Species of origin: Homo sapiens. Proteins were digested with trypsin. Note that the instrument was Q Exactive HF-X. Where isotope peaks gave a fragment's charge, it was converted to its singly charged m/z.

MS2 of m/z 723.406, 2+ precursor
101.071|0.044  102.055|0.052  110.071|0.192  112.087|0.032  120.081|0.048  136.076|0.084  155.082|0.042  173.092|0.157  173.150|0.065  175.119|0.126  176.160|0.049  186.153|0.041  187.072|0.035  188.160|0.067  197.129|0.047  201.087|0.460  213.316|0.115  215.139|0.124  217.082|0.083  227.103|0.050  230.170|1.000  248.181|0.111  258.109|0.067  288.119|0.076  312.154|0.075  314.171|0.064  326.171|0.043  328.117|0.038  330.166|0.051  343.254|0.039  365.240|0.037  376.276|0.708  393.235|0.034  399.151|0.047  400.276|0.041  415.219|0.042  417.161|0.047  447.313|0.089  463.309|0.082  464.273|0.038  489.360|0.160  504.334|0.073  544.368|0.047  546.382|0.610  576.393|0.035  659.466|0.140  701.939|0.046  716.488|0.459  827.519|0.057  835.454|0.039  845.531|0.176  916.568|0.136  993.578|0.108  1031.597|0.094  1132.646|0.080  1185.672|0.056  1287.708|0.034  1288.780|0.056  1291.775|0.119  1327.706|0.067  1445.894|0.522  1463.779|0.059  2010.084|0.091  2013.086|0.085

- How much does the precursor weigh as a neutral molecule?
  First m/z − 1.00728, then × 2: 1444.797 Da.

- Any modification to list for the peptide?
  Yes. On the peptide: a TMT 6/10/11-plex tag on K12.

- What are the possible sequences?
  {"AEITDAEGLGLK[+229.1629]": "99%"}

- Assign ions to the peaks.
  102.06 [immonium E], 173.09 [a2], 187.07 [int. DA], 197.13 [int. IT-H2O], 201.09 [b2], 215.14 [int. IT], 217.08 [int. TD], 230.17 [cleaved tag], 258.11 [int. AEG], 288.12 [int. TDA], 312.15 [int. ITD-H2O], 314.17 [b3], 330.17 [int. ITD], 376.28 [y1], 415.22 [b4], 417.16 [int. TDAE], 489.36 [y2], 546.38 [y3], 659.47 [y4], 716.49 [y5], 827.52 [y6-H2O], 845.53 [y6], 916.57 [y7], 1031.60 [y8], 1132.65 [y9]